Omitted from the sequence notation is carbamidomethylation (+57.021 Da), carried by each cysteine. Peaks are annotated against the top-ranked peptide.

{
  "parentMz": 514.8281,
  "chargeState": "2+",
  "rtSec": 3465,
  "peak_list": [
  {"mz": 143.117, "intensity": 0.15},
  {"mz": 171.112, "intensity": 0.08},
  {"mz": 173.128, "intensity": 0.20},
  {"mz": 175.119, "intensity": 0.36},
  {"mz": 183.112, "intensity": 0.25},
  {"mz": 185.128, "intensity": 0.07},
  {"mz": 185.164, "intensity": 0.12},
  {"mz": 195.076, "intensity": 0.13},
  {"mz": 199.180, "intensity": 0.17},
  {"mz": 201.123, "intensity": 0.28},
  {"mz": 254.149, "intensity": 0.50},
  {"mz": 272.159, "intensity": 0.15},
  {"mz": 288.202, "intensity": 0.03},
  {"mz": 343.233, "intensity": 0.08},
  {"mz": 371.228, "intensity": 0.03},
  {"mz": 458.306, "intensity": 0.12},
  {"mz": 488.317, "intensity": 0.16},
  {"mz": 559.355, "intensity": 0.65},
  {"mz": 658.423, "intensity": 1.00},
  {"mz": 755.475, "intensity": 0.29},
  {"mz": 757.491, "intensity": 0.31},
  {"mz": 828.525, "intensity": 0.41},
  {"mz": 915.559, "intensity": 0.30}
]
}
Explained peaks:
m/z 143.117: internal AV-28
m/z 171.112: internal AV
m/z 173.128: a2
m/z 175.119: y1
m/z 183.112: b2-18
m/z 201.123: b2
m/z 254.149: b3-18
m/z 272.159: b3
m/z 288.202: y2
m/z 343.233: a4
m/z 371.228: b4
m/z 488.317: y4
m/z 559.355: y5
m/z 658.423: y6
m/z 757.491: y7
m/z 828.525: y8
m/z 915.559: y9
First choice: LSAVVASILR
Certainty: 0.99
Chemical formula: C46H85N13O13
Calculated monoisotopic mass: 1027.6390 Da
Precursor mass error: +2.6 ppm
Intensity explained: 84%
Cleavages seen: 8 of 9
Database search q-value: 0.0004
Observed mass: 1027.642 Da
Residues the ladder does not order: S7-I8

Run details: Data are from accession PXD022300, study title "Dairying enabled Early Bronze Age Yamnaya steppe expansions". Conditions of this sample: organism: Homo sapiens; material: dental calculus (ancient). Digestion of the proteins employed trypsin. MS used: Q Exactive HF.